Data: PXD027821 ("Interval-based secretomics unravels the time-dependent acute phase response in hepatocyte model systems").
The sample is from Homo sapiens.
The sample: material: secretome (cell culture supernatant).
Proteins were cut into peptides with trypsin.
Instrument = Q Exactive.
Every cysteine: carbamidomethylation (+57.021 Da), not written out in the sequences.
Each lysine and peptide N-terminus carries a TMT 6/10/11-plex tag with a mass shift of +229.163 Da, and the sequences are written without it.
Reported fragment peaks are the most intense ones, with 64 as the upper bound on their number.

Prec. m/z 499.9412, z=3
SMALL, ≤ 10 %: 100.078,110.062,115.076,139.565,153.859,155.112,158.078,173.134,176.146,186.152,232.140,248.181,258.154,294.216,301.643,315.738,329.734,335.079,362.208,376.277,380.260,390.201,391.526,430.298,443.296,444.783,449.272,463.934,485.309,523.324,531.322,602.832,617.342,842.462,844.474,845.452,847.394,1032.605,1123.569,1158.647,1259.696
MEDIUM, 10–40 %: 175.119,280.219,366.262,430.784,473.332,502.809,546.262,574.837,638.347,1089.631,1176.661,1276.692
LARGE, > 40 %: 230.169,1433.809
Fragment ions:
  175.119 y(1) +R
  294.216 b(1)(2+) +K
  329.734 b(2)(2+) +A
  380.260 b(3)(2+) +T
  444.783 b(4)(2+) +E
  1032.605 b(6) +GS
  1089.631 b(7) +G
  1176.661 b(8) +S
  258.154 y(2)-CH4SO
  546.262 y(6)-CH4SO
  847.394 y(9)-CH4SO
  1158.647 b(8)-H2O
  1259.696 b(9)-CH4SO
  230.169 intact tag
First choice: KATEGSGSM[Oxidation]R
ID confidence: very strong, 99%
Chemical formula: C55[13C]8H110N16[15N]2O21S
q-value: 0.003
From protein: E3 UFM1-protein ligase 1 (UFL1, O94874)
Location: 424-433
Measured neutral mass: 1496.802 Da
Residues the ladder does not order: G5-S6